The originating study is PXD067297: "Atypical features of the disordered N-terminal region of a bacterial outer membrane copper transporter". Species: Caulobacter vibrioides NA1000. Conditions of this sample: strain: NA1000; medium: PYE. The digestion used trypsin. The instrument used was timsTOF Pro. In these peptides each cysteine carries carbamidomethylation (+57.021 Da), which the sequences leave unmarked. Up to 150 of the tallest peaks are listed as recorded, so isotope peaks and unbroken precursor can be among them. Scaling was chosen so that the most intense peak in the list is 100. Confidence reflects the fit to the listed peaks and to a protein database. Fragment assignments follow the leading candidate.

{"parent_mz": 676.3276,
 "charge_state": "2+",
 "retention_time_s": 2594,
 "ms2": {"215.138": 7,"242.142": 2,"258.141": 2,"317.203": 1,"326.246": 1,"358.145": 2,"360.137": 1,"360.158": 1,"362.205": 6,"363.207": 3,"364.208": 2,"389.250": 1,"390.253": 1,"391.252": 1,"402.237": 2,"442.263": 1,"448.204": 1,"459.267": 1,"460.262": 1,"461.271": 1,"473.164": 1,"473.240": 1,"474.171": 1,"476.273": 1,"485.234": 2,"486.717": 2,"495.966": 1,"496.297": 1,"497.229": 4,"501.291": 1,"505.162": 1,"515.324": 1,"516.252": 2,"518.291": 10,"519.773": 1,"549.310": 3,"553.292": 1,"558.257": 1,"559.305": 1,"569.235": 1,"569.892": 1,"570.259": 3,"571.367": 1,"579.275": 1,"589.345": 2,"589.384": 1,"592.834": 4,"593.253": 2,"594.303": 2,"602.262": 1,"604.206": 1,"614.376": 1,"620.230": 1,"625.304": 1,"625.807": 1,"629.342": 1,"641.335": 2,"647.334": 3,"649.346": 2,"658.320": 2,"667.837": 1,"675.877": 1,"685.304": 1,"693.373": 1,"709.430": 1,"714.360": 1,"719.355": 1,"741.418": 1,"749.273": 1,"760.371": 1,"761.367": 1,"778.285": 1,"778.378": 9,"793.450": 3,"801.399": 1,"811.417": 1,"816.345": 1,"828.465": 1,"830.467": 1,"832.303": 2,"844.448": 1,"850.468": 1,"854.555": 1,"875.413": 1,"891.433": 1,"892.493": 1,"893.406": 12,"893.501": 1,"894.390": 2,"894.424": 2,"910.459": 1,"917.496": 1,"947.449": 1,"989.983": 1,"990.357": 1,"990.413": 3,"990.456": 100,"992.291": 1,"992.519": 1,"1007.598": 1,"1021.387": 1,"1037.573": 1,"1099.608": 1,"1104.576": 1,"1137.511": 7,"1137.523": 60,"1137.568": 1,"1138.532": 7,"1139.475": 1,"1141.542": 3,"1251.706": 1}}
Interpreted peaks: 990.456 [y8] | 1137.523 [y9] | 893.406 [y7] | 518.291 [y4] | 778.378 [y6] | 215.138 [b2] | 1138.532 [y9 iso1] | 362.205 [b3] | 647.334 [y5] | 363.207 [b3 iso1] | 486.717 [y8-18^2] | 364.208 [b3 iso2] | 760.371 [y6-18] | 360.137 [internal-EET] | 459.267 [b4] | 816.345 [b7-18] | 505.162 [internal-DMEE] | 473.240 [internal-LFPD] | 389.250 [y3]
Sequence: TLFPDMEETLR
ID confidence: 0.99
Other contenders: -
Mods: none; Molecular formula: C59H94N14O20S; Monoisotopic mass: 1350.6490 Da; Mass error: -6.1 ppm; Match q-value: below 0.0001; Protein: Thiazole synthase (thiG, B8GWN0); Location: 121-131; Protein's organism: Caulobacter vibrioides; Observed mass: 1350.641 Da; Order not fixed by the main ion series: T1-L2, T9-R11